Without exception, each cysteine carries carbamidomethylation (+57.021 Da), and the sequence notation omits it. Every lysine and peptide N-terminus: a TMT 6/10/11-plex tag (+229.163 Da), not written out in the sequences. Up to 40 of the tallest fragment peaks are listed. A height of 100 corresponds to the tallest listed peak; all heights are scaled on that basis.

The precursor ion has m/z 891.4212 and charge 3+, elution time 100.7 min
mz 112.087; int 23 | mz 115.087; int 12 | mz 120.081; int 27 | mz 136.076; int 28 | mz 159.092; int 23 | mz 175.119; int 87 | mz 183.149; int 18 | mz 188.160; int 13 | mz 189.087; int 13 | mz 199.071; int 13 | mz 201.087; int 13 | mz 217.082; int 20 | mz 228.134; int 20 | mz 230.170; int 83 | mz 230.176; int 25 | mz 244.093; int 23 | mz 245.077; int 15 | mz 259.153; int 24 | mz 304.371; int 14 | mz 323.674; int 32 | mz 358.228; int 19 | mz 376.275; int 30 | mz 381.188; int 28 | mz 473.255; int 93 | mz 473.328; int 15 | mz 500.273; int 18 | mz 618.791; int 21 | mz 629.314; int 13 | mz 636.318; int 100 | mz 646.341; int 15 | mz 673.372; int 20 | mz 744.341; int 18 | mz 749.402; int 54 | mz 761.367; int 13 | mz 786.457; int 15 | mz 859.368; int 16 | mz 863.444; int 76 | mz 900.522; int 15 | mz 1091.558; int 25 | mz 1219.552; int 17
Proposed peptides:
* QDYINLDESEAAAFDDEWRR: near certain, 99%
Modifications: only the fixed ones | Molecular formula: C113[13C]4H171N30[15N]O41 | Monoisotopic mass: 2671.2353 Da | Matched intensity: 82% | From protein: Myeloid leukemia factor 2 (MLF2, Q15773) | Neutral mass: 2671.242 Da
Interpreted peaks:
112.087 imm. R-NH3
120.081 imm. F
136.076 imm. Y
159.092 imm. W
175.119 y1
189.087 int(ES-CO)
199.071 int(ES-H2O)
201.087 int(EA)
217.082 int(ES)
228.134 int(IN)
230.170 whole tag
245.077 int(DE)
259.153 y3^2
323.674 y4^2
358.228 b1
381.188 y5^2
473.255 b2
500.273 y3-NH3
618.791 y10^2
629.314 y4-NH3
636.318 b3
646.341 y4
744.341 y5-NH3
749.402 b4
761.367 y5
859.368 y6-NH3
863.444 b5
1091.558 b7
1219.552 y10-NH3

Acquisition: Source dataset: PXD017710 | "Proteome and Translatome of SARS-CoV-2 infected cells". Species: Homo sapiens. Experimental condition: run type: fraction series; material: cells; fraction: 1. The protease here was trypsin. Mass spectrometer Q Exactive HF, fragmentation HCD.